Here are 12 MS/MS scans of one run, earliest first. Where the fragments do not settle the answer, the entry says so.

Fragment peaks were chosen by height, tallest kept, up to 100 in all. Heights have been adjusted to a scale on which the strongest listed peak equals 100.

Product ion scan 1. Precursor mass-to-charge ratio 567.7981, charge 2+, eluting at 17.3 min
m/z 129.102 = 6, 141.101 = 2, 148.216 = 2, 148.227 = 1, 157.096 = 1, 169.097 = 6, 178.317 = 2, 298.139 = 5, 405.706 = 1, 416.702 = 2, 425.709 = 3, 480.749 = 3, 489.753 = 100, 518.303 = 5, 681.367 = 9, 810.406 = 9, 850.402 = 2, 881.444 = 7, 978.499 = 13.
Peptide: GVPAEYGGTRK
Estimated confidence: 99%
Next best: -
Modified residues: none
Calculated mass: 1133.5829 Da
Intensity explained: 94%
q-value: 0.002
Ions assigned:
| m/z | ion |
|---|---|
| 518.303 | y5 |
| 681.367 | y6 |
| 810.406 | y7 |
| 405.706 | y7^2 |
| 881.444 | y8 |
| 978.499 | y9 |
| 489.753 | y9^2 |
| 157.096 | b2 |
| 480.749 | y9-H2O^2 |
| 129.102 | a2 |
| 141.101 | int(PA-CO) |
| 169.097 | int(PA) |
| 298.139 | int(PAE) |

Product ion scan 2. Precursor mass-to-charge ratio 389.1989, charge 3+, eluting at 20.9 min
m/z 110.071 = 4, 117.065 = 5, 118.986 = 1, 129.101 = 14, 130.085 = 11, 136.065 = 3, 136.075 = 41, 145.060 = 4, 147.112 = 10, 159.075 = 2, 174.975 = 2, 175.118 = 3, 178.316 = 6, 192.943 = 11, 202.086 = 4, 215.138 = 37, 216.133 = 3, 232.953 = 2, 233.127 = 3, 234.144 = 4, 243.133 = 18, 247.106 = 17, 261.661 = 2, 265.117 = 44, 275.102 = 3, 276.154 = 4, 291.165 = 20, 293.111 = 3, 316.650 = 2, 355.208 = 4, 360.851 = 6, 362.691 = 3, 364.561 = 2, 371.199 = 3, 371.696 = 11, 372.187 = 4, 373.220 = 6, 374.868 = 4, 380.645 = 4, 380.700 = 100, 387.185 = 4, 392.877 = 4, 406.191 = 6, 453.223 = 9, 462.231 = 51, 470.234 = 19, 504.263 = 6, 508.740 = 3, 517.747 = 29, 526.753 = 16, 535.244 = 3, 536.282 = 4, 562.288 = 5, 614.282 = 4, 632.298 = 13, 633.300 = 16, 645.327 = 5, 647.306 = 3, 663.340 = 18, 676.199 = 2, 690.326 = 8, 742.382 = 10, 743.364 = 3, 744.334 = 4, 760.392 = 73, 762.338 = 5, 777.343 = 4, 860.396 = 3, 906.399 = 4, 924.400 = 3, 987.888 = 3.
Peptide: IEYPTRDGSK
Estimated confidence: 99%
Next best: -
Modified residues: none
Calculated mass: 1164.5775 Da
Intensity explained: 76%
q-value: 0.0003
Ions assigned:
| m/z | ion |
|---|---|
| 147.112 | y1 |
| 234.144 | y2 |
| 291.165 | y3 |
| 562.288 | y5 |
| 663.340 | y6 |
| 462.231 | y8^2 |
| 526.753 | y9^2 |
| 243.133 | b2 |
| 406.191 | b3 |
| 760.392 | b6 |
| 380.700 | b6^2 |
| 129.101 | y1-H2O |
| 130.085 | y1-NH3 |
| 216.133 | y2-H2O |
| 645.327 | y6-H2O |
| 453.223 | y8-H2O^2 |
| 517.747 | y9-H2O^2 |
| 742.382 | b6-H2O |
| 743.364 | b6-NH3 |
| 371.696 | b6-H2O^2 |
| 372.187 | b6-NH3^2 |
| 215.138 | a2 |
| 117.065 | int(GS-CO) |
| 145.060 | int(GS) |
| 265.117 | int(EY-CO) |
| 275.102 | int(EY-H2O) |
| 293.111 | int(EY) |
| 355.208 | int(PTR) |
| 470.234 | int(PTRD) |
| 614.282 | int(PTRDGS) |
| 136.075 | immonium Y |

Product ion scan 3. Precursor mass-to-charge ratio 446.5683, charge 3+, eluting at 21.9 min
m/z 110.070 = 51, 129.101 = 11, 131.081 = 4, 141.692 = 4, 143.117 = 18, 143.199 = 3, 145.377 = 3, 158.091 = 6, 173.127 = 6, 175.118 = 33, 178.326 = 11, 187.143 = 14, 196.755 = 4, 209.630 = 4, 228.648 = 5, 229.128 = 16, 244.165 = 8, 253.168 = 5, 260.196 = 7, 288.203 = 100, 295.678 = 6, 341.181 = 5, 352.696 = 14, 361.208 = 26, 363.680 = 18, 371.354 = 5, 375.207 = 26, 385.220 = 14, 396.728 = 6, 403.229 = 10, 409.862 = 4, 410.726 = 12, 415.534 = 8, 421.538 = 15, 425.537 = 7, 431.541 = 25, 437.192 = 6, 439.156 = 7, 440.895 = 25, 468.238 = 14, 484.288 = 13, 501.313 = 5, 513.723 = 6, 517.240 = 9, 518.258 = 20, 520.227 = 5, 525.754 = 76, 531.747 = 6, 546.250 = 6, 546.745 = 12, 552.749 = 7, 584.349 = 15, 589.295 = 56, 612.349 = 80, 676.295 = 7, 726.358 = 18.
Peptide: LRDVQHADDLR
Estimated confidence: 99%
Next best: -
Modified residues: none
Calculated mass: 1336.6848 Da
Intensity explained: 67%
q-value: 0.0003
Ions assigned:
| m/z | ion |
|---|---|
| 175.118 | y1 |
| 288.203 | y2 |
| 403.229 | y3 |
| 518.258 | y4 |
| 589.295 | y5 |
| 726.358 | y6 |
| 363.680 | y6^2 |
| 385.220 | b3 |
| 484.288 | b4 |
| 612.349 | b5 |
| 375.207 | b6^2 |
| 410.726 | b7^2 |
| 468.238 | b8^2 |
| 525.754 | b9^2 |
| 158.091 | y1-NH3 |
| 253.168 | b2-NH3 |
| 517.240 | b9-NH3^2 |
| 584.349 | a5 |
| 440.895 | parent-NH3^3 |
| 439.156 | int(HADD) |
| 110.070 | immonium H |

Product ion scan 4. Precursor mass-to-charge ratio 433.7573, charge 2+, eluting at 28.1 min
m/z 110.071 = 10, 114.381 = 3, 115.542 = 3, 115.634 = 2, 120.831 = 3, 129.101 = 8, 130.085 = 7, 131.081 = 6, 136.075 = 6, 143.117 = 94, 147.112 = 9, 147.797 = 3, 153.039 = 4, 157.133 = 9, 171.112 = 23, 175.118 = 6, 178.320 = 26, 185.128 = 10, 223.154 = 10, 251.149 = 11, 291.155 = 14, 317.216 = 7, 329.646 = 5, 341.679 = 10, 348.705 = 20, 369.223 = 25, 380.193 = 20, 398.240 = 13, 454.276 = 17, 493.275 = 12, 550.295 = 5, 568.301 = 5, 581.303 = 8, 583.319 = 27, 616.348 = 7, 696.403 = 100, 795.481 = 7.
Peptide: AVLEHLGK
Estimated confidence: 95%
Next best: -
Modified residues: none
Calculated mass: 865.5022 Da
Intensity explained: 72%
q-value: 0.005
Ions assigned:
| m/z | ion |
|---|---|
| 147.112 | y1 |
| 317.216 | y3 |
| 454.276 | y4 |
| 583.319 | y5 |
| 696.403 | y6 |
| 348.705 | y6^2 |
| 795.481 | y7 |
| 398.240 | y7^2 |
| 171.112 | b2 |
| 550.295 | b5 |
| 129.101 | y1-H2O |
| 130.085 | y1-NH3 |
| 143.117 | a2 |
| 223.154 | int(HL-CO) |
| 251.149 | int(HL) |
| 380.193 | int(LEH) |
| 493.275 | int(LEHL) |
| 110.071 | immonium H |

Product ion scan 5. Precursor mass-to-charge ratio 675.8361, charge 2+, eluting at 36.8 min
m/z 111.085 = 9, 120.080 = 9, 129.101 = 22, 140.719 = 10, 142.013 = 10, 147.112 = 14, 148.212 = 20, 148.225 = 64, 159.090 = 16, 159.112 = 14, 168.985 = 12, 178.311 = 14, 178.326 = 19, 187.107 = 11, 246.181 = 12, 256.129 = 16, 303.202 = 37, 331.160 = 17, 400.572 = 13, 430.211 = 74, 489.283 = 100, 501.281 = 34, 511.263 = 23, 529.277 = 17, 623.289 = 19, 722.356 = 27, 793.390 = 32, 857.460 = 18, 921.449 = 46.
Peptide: SSVGVQAVEAM(+15.99)TR
Estimated confidence: 90%
Next best: -
Modified residues: oxidation on M11
Calculated mass: 1349.6609 Da
Intensity explained: 22%
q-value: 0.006
Ions assigned:
| m/z | ion |
|---|---|
| 623.289 | y5 |
| 722.356 | y6 |
| 793.390 | y7 |
| 921.449 | y8 |
| 331.160 | b4 |
| 256.129 | b3-H2O |

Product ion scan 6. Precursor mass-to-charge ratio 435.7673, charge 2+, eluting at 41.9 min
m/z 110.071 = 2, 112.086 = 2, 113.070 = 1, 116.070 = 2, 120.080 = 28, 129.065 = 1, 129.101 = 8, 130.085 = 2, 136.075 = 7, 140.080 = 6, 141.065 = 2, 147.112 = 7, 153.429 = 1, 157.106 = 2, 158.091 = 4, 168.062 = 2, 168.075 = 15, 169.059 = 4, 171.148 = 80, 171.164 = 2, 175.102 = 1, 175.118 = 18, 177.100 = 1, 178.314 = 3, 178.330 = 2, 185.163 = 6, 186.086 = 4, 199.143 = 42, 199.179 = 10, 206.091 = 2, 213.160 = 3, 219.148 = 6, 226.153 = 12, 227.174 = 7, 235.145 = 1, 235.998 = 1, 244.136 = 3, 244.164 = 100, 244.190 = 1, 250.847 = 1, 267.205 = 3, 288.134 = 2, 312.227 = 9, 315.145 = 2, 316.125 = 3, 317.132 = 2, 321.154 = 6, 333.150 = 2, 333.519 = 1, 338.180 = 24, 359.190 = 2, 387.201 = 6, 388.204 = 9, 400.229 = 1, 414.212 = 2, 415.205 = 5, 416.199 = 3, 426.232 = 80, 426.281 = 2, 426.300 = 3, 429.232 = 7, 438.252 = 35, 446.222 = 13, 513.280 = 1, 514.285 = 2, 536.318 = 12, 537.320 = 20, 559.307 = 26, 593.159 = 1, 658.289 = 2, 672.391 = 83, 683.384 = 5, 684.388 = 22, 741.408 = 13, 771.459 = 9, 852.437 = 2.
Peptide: VVILSDPK
Estimated confidence: 99%
Next best: -
Modified residues: none
Calculated mass: 869.5222 Da
Intensity explained: 52%
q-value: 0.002
Ions assigned:
| m/z | ion |
|---|---|
| 147.112 | y1 |
| 244.164 | y2 |
| 359.190 | y3 |
| 446.222 | y4 |
| 559.307 | y5 |
| 672.391 | y6 |
| 771.459 | y7 |
| 199.143 | b2 |
| 312.227 | b3 |
| 129.101 | y1-H2O |
| 130.085 | y1-NH3 |
| 226.153 | y2-H2O |
| 171.148 | a2 |
| 185.163 | int(VI-CO) |
| 199.179 | int(IL-CO) |
| 213.160 | int(VI) |
| 227.174 | int(IL) |
| 429.232 | int(ILSD) |

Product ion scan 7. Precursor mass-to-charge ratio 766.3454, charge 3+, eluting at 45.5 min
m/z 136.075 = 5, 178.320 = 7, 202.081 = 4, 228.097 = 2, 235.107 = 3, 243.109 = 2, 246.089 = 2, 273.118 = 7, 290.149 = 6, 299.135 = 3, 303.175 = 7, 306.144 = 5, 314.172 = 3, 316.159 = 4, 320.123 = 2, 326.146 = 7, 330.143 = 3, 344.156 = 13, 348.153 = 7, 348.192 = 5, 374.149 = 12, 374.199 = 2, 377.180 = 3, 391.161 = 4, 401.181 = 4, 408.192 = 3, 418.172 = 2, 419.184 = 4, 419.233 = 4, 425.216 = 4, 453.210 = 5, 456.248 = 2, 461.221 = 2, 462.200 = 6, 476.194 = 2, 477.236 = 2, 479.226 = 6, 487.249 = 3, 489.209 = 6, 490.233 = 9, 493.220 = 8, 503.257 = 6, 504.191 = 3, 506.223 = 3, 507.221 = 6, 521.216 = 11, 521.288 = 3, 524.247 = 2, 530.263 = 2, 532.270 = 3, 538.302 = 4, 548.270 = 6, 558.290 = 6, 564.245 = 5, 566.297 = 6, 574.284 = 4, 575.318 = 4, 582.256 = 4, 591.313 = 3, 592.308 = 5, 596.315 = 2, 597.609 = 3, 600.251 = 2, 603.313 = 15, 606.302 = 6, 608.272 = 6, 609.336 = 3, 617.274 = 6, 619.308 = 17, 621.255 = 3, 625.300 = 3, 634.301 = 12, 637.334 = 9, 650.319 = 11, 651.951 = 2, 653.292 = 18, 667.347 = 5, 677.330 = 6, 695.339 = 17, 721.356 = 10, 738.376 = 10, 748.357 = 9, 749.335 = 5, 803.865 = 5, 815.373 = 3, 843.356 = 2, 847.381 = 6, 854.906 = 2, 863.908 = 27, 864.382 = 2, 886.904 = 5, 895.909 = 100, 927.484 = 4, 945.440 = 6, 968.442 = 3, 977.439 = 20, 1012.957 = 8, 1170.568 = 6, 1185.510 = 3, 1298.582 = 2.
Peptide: SGGAAYPSGYTDAGDHALIGNM(+15.99)R
Estimated confidence: 90%
Next best: -
Modified residues: oxidation on M22
Calculated mass: 2296.0179 Da
Intensity explained: 44%
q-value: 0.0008
Ions assigned:
| m/z | ion |
|---|---|
| 493.220 | y4 |
| 606.302 | y5 |
| 927.484 | y8 |
| 1170.568 | y11 |
| 803.865 | y15^2 |
| 847.381 | y16^2 |
| 895.909 | y17^2 |
| 977.439 | y18^2 |
| 1012.957 | y19^2 |
| 202.081 | b3 |
| 273.118 | b4 |
| 344.156 | b5 |
| 507.221 | b6 |
| 476.194 | y4-NH3 |
| 634.301 | y12-H2O^2 |
| 863.908 | y17-CH4SO^2 |
| 886.904 | y17-H2O^2 |
| 945.440 | y18-CH4SO^2 |
| 968.442 | y18-H2O^2 |
| 326.146 | b5-H2O |
| 489.209 | b6-H2O |
| 316.159 | a5 |
| 479.226 | a6 |
| 306.144 | int(AAY) |
| 330.143 | int(YPS-H2O) |
| 348.153 | int(YPS) |
| 506.223 | int(PSGYT) |
| 136.075 | immonium Y |

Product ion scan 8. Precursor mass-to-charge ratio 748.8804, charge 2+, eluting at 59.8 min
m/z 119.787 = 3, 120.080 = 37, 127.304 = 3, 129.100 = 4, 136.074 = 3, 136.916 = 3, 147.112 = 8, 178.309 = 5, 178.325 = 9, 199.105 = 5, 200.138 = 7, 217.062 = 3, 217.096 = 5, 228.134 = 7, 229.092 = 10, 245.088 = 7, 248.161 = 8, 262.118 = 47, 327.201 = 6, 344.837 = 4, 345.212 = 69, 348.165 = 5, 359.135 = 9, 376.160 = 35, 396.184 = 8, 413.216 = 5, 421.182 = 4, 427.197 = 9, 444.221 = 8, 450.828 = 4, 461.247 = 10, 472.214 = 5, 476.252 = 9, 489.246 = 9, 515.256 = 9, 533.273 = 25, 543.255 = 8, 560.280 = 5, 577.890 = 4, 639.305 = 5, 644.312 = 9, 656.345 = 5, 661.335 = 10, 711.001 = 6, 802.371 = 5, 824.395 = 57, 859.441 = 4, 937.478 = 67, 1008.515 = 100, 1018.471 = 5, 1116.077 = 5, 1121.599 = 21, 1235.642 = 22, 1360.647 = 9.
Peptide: FNNLALYQGMPTK
Estimated confidence: 99%
Next best: -
Modified residues: none
Calculated mass: 1495.7493 Da
Intensity explained: 82%
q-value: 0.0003
Ions assigned:
| m/z | ion |
|---|---|
| 147.112 | y1 |
| 248.161 | y2 |
| 345.212 | y3 |
| 476.252 | y4 |
| 533.273 | y5 |
| 661.335 | y6 |
| 824.395 | y7 |
| 937.478 | y8 |
| 1008.515 | y9 |
| 1121.599 | y10 |
| 1235.642 | y11 |
| 262.118 | b2 |
| 376.160 | b3 |
| 489.246 | b4 |
| 560.280 | b5 |
| 129.100 | y1-H2O |
| 327.201 | y3-H2O |
| 245.088 | b2-NH3 |
| 359.135 | b3-NH3 |
| 472.214 | b4-NH3 |
| 543.255 | b5-NH3 |
| 348.165 | a3 |
| 461.247 | a4 |
| 199.105 | int(PT) |
| 200.138 | int(NL-CO) |
| 228.134 | int(NL) |
| 229.092 | int(NN) |
| 413.216 | int(NNLA) |
| 120.080 | immonium F |
| 136.074 | immonium Y |

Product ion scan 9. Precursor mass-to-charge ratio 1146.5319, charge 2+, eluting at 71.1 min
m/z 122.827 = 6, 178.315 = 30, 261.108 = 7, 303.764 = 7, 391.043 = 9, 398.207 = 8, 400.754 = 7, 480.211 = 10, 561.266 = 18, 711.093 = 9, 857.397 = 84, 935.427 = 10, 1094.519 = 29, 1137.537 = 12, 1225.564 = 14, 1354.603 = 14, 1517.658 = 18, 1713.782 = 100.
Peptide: ATYSGVPVYEMPC(+125.05)HGVAVMR
Estimated confidence: 90%
Next best: -
Modified residues: N-ethylmaleimide on C13
Calculated mass: 2291.0537 Da
Intensity explained: 78%
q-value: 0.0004
Ions assigned:
| m/z | ion |
|---|---|
| 1094.519 | y9 |
| 1225.564 | y10 |
| 1354.603 | y11 |
| 1517.658 | y12 |
| 1713.782 | y14 |
| 857.397 | y14^2 |
| 935.427 | y16^2 |
| 480.211 | b5 |
| 561.266 | b6-H2O |
| 1137.537 | parent-H2O^2 |

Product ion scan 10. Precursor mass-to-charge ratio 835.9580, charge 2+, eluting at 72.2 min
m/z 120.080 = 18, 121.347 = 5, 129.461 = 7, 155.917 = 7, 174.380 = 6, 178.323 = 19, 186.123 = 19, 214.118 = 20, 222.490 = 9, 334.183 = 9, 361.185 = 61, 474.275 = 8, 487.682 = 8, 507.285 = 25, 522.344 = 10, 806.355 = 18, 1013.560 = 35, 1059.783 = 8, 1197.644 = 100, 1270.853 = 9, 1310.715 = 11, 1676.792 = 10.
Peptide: NVFLPSPPSGVLQSTK
Estimated confidence: 90%
Next best: -
Modified residues: none
Calculated mass: 1669.9039 Da
Intensity explained: 70%
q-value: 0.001
Ions assigned:
| m/z | ion |
|---|---|
| 1013.560 | y10 |
| 507.285 | y10^2 |
| 1197.644 | y12 |
| 1310.715 | y13 |
| 214.118 | b2 |
| 361.185 | b3 |
| 474.275 | b4 |
| 186.123 | a2 |
| 120.080 | immonium F |

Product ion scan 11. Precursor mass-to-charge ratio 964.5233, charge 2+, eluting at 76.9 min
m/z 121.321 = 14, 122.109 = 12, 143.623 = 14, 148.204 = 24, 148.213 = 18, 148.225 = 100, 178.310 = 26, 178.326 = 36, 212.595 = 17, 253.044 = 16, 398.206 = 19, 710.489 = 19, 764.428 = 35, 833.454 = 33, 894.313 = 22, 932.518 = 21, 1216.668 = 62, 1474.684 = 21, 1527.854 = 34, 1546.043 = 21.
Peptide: LGETPTLGNLVTQSASLAR
Estimated confidence: 60%
Next best: -
Ions assigned:
| m/z | ion |
|---|---|
| 833.454 | y8 |
| 932.518 | y9 |
| 1216.668 | y12 |
| 1527.854 | y15 |
| 764.428 | y15^2 |

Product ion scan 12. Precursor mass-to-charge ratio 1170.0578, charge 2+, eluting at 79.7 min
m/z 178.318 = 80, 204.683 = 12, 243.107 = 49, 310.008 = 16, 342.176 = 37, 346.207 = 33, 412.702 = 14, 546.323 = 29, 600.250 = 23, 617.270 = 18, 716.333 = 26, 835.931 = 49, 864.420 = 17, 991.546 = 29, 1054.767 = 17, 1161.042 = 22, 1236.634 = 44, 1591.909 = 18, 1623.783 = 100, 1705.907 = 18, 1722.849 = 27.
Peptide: NQVSGMVGGGSEGGMGQLFSLAQK
Estimated confidence: 90%
Next best: -
Modified residues: none
Calculated mass: 2338.1046 Da
Intensity explained: 64%
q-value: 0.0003
Ions assigned:
| m/z | ion |
|---|---|
| 346.207 | y3 |
| 546.323 | y5 |
| 991.546 | y9 |
| 1236.634 | y12 |
| 1623.783 | y17 |
| 1722.849 | y18 |
| 243.107 | b2 |
| 342.176 | b3 |
| 617.270 | b6 |
| 716.333 | b7 |
| 600.250 | b6-NH3 |
| 1161.042 | parent-H2O^2 |

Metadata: Species listed for the study: Yarrowia lipolytica and Rhodotorula toruloides. The sample: strain: IFO0880; material: cells; method: label-free data-dependent acquisition, Orbitrap Fusion Lumos. Digestion enzyme: trypsin. MS2 fragmentation method: HCD.